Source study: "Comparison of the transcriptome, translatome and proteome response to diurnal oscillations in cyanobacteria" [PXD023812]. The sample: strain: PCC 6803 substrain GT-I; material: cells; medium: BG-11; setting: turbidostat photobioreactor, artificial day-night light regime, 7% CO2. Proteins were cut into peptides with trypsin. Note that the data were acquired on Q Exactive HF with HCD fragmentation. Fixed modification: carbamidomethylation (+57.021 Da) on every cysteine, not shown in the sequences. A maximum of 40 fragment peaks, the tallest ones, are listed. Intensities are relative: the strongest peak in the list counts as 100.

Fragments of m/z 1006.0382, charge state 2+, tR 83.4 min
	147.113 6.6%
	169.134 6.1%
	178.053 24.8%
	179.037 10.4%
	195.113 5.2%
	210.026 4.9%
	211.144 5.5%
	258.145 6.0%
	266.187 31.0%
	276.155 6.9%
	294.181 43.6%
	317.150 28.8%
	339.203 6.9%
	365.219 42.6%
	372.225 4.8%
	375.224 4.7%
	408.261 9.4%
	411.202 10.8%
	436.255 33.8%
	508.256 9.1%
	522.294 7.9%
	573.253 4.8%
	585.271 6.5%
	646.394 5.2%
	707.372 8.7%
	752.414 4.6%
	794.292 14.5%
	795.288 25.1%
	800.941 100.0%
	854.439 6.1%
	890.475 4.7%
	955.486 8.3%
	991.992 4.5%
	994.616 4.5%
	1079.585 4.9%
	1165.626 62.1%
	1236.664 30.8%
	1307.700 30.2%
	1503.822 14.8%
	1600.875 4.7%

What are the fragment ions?
- y1, 147.113
- y2, 276.155
- y3, 375.224
- y4, 522.294
- y6, 707.372
- y7, 854.439
- y8, 955.486
- y10, 1165.626
- y11, 1236.664
- y12, 1307.700
- y14, 1503.822
- y14²⁺, 752.414
- y15, 1600.875
- y15²⁺, 800.941
- b3, 411.202
- b4, 508.256
- y2-H2O, 258.145
- internal-PP, 195.113
- internal-LP, 211.144
- internal-PPV, 294.181
- internal-PVAA, 339.203
- internal-PPVA, 365.219
- internal-PPVAA, 436.255

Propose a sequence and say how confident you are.
[Gln->pyro-Glu]-QWLPPVAAPLTFGQFVEK, 0.99

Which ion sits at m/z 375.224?
At m/z 375.224: y3, corresponding to the last 3 residues (VEK), charge 1+.

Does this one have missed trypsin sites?
None.